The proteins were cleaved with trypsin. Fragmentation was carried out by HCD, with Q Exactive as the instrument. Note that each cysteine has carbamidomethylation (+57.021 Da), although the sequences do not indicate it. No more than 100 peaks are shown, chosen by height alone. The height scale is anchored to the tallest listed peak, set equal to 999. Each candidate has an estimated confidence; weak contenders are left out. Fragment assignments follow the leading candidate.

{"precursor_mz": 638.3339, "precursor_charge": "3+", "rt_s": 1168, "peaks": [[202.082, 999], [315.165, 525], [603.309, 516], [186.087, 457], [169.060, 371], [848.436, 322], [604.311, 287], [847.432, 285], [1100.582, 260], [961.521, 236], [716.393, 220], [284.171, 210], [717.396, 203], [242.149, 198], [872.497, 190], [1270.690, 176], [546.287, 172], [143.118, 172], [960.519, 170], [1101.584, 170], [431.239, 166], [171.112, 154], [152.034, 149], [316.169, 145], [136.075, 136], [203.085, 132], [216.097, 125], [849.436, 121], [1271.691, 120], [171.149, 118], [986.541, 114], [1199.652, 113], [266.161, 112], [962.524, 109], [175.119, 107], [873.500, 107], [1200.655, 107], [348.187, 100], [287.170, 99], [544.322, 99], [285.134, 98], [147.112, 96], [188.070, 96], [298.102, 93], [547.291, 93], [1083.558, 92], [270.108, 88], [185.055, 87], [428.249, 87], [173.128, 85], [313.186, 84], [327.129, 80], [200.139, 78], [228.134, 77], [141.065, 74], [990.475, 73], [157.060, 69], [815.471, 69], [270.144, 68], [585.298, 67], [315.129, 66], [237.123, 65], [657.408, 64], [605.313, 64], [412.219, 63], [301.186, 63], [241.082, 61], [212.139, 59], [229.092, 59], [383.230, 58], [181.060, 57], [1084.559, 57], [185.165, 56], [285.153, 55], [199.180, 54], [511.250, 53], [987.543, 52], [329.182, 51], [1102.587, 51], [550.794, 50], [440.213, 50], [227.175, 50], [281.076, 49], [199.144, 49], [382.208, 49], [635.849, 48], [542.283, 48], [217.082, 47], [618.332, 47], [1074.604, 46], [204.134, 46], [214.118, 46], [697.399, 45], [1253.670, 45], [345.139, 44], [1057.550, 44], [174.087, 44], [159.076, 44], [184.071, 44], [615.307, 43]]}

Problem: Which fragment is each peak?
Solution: 147.112: y1; 284.171: y2; 431.239: y3; 544.322: y4; 657.408: y5; 815.471: y7; 872.497: y8; 986.541: y9; 1100.582: y10; 550.794: y10^2; 1199.652: y11; 1270.690: y12; 635.849: y12^2; 186.087: b2; 315.129: b3; 266.161: y2-18; 1083.558: y10-17; 542.283: y10-17^2; 1253.670: y12-17; 169.060: b2-17; 298.102: b3-17; 216.097: internal SAG; 229.092: internal NGG; 242.149: internal AGI; 285.153: internal AVN; 313.186: internal AGIA; 327.129: internal QES-18; 329.182: internal SAGI; 345.139: internal QES; 873.500: y8 isotope; 987.543: y9 isotope; 1084.559: y10-17 isotope; 1101.584: y10 isotope; 1102.587: y10 2nd isotope; 1200.655: y11 isotope; 1271.691: y12 isotope

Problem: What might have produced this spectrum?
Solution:
  GQESAGIAVNNGGTLLFHK (firm)

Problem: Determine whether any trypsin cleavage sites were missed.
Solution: It has none.

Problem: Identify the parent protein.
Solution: Amidophosphoribosyltransferase (purF, A3DEV2, Acetivibrio thermocellus), residues 59 to 77.

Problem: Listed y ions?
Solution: y1, y2, y3, y4, y5, y7, y8, y9, y10, y11 and y12.

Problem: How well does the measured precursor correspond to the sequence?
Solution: The calculated m/z is 638.3340, so the error is -0.2 ppm.